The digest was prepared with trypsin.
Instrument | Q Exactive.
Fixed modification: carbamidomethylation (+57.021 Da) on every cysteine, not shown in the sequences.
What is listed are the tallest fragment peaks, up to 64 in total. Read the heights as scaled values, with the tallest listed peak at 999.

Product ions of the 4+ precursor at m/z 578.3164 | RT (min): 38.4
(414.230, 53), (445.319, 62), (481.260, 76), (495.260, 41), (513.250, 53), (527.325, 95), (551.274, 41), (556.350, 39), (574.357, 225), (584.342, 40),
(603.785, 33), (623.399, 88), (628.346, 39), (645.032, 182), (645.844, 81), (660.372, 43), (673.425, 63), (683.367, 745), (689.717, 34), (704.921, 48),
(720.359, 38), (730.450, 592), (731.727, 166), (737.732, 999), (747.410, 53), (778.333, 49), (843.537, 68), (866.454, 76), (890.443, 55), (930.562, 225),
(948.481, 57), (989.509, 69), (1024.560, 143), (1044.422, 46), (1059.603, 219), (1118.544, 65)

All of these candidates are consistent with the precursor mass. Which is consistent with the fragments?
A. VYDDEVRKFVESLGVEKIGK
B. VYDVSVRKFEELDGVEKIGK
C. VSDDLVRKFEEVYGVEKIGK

A
b and y ions with a match: 11 for A, 8 for B and 5 for C.

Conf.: firm
Interpreted peaks: 445.32 [y4], 556.35 [y5-H2O], 574.36 [y5], 645.03 [y17+++], 673.43 [y6], 683.37 [y18+++], 730.45 [y7], 737.73 [y19+++], 843.54 [y8], 930.56 [y9], 1024.56 [y18++], 1059.60 [y10]